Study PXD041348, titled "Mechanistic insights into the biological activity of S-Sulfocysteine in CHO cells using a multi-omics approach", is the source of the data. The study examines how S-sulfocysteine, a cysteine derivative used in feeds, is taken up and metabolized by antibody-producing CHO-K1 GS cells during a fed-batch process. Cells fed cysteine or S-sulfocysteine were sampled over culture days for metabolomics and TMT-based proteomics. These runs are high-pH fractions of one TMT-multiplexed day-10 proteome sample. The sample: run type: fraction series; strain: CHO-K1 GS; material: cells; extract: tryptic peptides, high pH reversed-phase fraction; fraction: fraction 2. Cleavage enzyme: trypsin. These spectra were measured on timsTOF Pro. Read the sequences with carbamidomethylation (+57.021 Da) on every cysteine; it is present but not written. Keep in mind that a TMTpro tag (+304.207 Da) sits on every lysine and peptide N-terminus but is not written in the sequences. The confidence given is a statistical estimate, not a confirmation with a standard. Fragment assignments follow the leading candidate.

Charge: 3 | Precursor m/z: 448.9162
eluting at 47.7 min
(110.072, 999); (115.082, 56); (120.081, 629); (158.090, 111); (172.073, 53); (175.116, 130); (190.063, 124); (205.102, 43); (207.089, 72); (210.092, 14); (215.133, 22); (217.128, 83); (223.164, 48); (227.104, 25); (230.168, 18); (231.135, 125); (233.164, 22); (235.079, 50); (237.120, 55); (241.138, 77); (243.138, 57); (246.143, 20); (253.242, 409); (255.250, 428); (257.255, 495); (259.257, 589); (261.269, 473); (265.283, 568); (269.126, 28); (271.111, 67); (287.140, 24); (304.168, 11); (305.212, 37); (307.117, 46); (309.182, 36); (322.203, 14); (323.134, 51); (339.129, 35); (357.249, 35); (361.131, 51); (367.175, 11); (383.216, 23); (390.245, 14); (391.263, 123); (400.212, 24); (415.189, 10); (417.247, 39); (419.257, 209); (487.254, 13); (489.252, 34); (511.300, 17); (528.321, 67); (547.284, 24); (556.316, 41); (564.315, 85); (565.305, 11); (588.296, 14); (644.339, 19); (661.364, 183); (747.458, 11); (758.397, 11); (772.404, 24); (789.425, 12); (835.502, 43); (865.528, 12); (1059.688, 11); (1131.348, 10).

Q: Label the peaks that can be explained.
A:
mz,ion
110.072,immonium H
120.081,immonium F
158.090,y1-NH3
175.116,y1
287.140,y2-NH3
305.212,cleaved tag
391.263,a1
400.212,y3-NH3
417.247,y3
419.257,b1
487.254,internal PFLE
528.321,a2
547.284,y4-NH3
556.316,b2
564.315,y4
644.339,y5-NH3
661.364,y5
772.404,y6-NH3
789.425,y6

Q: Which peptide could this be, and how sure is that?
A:
#1 NHQPFLER (prob. 99%)

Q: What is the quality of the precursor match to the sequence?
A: Using the theoretical m/z of 448.9163, one obtains an error of -0.2 ppm.

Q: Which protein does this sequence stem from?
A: Probable ATP-dependent RNA helicase DDX5 (Ddx5, G3HCT4), residues 157 to 164.

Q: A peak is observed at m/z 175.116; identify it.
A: m/z 175.116, ion y1, the last residue (R), charge 1+.